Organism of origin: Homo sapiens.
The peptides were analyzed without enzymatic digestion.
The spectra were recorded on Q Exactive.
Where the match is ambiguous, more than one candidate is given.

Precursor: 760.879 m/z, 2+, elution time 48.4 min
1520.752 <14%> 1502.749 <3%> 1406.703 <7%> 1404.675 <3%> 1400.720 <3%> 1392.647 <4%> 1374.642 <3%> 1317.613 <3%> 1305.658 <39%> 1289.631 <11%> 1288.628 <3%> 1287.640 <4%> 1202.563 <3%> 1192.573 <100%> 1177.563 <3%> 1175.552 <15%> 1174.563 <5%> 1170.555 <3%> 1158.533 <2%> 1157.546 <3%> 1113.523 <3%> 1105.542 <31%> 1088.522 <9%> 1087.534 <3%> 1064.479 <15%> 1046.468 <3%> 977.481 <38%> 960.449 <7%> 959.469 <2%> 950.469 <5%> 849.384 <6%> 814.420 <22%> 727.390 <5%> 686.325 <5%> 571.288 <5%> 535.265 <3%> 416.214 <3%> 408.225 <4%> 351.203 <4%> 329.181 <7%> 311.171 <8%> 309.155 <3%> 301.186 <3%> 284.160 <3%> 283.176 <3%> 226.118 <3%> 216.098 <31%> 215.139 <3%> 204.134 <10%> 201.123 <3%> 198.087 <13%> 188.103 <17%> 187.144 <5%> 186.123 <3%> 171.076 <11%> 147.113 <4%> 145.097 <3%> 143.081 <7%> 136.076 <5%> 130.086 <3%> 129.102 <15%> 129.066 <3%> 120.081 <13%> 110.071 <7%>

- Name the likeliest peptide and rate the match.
  NTLSQYSRYGFGK
Confidence: 99%

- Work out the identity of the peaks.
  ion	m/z
imm F	120.081
y1-H2O	129.102
y1-NH3	130.086
imm Y	136.076
y1	147.113
y2-H2O	186.123
internal TL-CO	187.144
a2	188.103
b2-H2O	198.087
internal LS	201.123
y2	204.134
internal TL	215.139
b2	216.098
a3	301.186
b3-H2O	311.171
b3	329.181
y3	351.203
y4	408.225
b4	416.214
internal QYSR	535.265
y5	571.288
y6	727.390
y7	814.420
b8	950.469
y8-H2O	959.469
y8-NH3	960.449
y8	977.481
y9-H2O	1087.534
y9-NH3	1088.522
y9	1105.542
b9	1113.523
b10	1170.555
y10-H2O	1174.563
y10-NH3	1175.552
y10	1192.573
y11-H2O	1287.640
y11-NH3	1288.628
a11	1289.631
y11	1305.658
b11	1317.613
b12	1374.642
y12	1406.703
precursor	1520.752

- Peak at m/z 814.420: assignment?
  m/z 814.420 is due to y7, that is, the last 7 residues (SRYGFGK), charge 1+.

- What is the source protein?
  Ameloblastin (AMBN, Q9NP70), residues 57 to 69.

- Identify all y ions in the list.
  y1, y2, y3, y4, y5, y6, y7, y8, y9, y10, y11 and y12.

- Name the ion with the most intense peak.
  m/z 1192.573 corresponds to y10, i.e. the last 10 residues (SQYSRYGFGK), charge 1+.